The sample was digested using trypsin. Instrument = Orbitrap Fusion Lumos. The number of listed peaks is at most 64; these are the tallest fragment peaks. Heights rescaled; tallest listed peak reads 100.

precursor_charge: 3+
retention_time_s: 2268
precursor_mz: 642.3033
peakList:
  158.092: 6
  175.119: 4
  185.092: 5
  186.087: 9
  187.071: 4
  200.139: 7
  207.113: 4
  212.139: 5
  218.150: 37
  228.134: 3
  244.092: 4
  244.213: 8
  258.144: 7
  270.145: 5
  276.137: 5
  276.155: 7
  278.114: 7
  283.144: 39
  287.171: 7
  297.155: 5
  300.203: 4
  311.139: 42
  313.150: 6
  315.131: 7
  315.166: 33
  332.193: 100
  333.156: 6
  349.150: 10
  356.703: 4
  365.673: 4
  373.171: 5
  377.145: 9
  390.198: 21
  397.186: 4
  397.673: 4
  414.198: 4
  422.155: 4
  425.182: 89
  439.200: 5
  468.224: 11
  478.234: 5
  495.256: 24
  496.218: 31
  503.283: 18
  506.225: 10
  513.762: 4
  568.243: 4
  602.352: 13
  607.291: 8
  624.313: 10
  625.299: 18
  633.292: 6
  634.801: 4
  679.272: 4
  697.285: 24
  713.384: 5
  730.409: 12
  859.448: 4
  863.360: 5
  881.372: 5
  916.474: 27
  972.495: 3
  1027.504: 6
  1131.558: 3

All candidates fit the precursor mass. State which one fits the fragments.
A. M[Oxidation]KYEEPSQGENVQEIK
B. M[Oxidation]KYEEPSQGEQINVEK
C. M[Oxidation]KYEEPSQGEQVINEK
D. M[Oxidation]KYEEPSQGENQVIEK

Option C: M[Oxidation]KYEEPSQGEQVINEK.

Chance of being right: 0.99
Labelled peaks: 212.139 b2-CH4SO, 258.144 y2-H2O, 276.137 b2, 276.155 y2, 313.150 int(PSQ), 315.131 int(QGE), 349.150 b5++, 356.703 y6-H2O++, 373.171 y3-NH3, 390.198 y3, 397.673 b6++, 414.198 int(GEQV), 422.155 int(YEE), 439.200 b3, 496.218 b8-H2O++, 503.283 y4, 513.762 y9-H2O++, 568.243 b4, 602.352 y5, 633.292 b5-CH4SO, 679.272 b5-H2O, 697.285 b5, 713.384 y6-NH3, 730.409 y6, 859.448 y7, 863.360 b7-H2O, 881.372 b7, 916.474 y8, 1027.504 y9-NH3, 1131.558 y10